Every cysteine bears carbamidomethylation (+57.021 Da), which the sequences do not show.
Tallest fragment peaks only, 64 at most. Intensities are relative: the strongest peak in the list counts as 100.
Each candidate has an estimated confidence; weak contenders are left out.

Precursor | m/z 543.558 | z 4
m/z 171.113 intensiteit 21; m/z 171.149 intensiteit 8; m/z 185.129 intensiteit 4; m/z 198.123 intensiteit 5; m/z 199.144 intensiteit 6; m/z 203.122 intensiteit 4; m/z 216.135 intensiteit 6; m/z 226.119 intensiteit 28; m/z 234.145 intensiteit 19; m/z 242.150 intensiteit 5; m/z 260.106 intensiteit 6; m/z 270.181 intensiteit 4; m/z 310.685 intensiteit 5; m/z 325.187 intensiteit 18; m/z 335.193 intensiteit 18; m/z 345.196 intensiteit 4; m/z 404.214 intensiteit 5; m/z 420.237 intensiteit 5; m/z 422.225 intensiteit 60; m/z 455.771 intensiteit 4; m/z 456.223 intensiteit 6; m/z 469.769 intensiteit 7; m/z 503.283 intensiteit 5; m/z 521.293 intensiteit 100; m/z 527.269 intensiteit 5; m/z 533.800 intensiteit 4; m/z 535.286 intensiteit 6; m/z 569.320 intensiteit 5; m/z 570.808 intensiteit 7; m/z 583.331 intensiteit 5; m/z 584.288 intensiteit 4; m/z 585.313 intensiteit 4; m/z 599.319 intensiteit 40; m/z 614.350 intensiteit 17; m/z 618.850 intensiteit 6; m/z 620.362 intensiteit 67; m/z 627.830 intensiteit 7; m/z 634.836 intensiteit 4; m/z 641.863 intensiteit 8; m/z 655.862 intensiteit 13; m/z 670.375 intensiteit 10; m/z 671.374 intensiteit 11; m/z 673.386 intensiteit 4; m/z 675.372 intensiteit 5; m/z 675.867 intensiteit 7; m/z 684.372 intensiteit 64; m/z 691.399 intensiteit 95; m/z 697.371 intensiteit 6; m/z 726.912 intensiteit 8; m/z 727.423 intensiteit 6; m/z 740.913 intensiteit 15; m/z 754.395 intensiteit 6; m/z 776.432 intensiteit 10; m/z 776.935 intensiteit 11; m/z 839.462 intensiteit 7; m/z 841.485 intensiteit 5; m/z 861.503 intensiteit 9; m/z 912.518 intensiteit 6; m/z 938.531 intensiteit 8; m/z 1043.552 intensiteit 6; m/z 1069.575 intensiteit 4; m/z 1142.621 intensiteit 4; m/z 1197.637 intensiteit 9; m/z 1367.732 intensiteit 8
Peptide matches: {"KKDELPQVMAGLGIAVVSTSK": "99%"}
Chemical formula: C95H167N25O30S
Monoisotopic mass: 2170.2031 Da
Matched intensity: 86%
Bond coverage: 14 of 20
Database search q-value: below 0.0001
Protein match: Small ribosomal subunit protein uS8 (rpsH, Q7MYG5)
Taxon: Photorhabdus laumondii
Observed mass: 2170.203 Da
Peaks accounted for:
m/z 171.113 intensiteit 21 int(GL); m/z 171.149 intensiteit 8 int(VV-CO); m/z 185.129 intensiteit 4 int(IA); m/z 198.123 intensiteit 5 int(PQ-CO); m/z 199.144 intensiteit 6 int(VV); m/z 203.122 intensiteit 4 ?; m/z 216.135 intensiteit 6 y2-H2O; m/z 226.119 intensiteit 28 int(PQ); m/z 234.145 intensiteit 19 y2; m/z 242.150 intensiteit 5 int(AGL); m/z 260.106 intensiteit 6 int(MAG); m/z 270.181 intensiteit 4 int(AVV); m/z 310.685 intensiteit 5 y6++; m/z 325.187 intensiteit 18 int(PQV); m/z 335.193 intensiteit 18 y3; m/z 345.196 intensiteit 4 ?; m/z 404.214 intensiteit 5 y4-H2O; m/z 420.237 intensiteit 5 b7++; m/z 422.225 intensiteit 60 y4; m/z 455.771 intensiteit 4 ?; m/z 456.223 intensiteit 6 int(PQVM); m/z 469.769 intensiteit 7 b8++; m/z 503.283 intensiteit 5 y5-H2O; m/z 521.293 intensiteit 100 y5; m/z 527.269 intensiteit 5 int(PQVMA); m/z 533.800 intensiteit 4 ?; m/z 535.286 intensiteit 6 b9++; m/z 569.320 intensiteit 5 ?; m/z 570.808 intensiteit 7 b10++; m/z 583.331 intensiteit 5 ?; m/z 584.288 intensiteit 4 int(PQVMAG); m/z 585.313 intensiteit 4 ?; m/z 599.319 intensiteit 40 b11++; m/z 614.350 intensiteit 17 b5; m/z 618.850 intensiteit 6 ?; m/z 620.362 intensiteit 67 y6; m/z 627.830 intensiteit 7 ?; m/z 634.836 intensiteit 4 ?; m/z 641.863 intensiteit 8 ?; m/z 655.862 intensiteit 13 b12++; m/z 670.375 intensiteit 10 ?; m/z 671.374 intensiteit 11 ?; m/z 673.386 intensiteit 4 y7-H2O; m/z 675.372 intensiteit 5 b13-H2O++; m/z 675.867 intensiteit 7 b13-H2O++ isotope; m/z 684.372 intensiteit 64 b13++; m/z 691.399 intensiteit 95 y7; m/z 697.371 intensiteit 6 ?; m/z 726.912 intensiteit 8 ?; m/z 727.423 intensiteit 6 ?; m/z 740.913 intensiteit 15 b14++; m/z 754.395 intensiteit 6 ?; m/z 776.432 intensiteit 10 b15++; m/z 776.935 intensiteit 11 b15++ isotope; m/z 839.462 intensiteit 7 b7; m/z 841.485 intensiteit 5 ?; m/z 861.503 intensiteit 9 y9; m/z 912.518 intensiteit 6 ?; m/z 938.531 intensiteit 8 b8; m/z 1043.552 intensiteit 6 ?; m/z 1069.575 intensiteit 4 b9; m/z 1142.621 intensiteit 4 ?; m/z 1197.637 intensiteit 9 b11; m/z 1367.732 intensiteit 8 b13

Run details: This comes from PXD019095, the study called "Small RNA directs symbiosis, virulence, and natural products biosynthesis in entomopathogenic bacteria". The sample is from Photorhabdus laumondii. Proteolysis: trypsin. The experiment used Q Exactive as its mass spectrometer.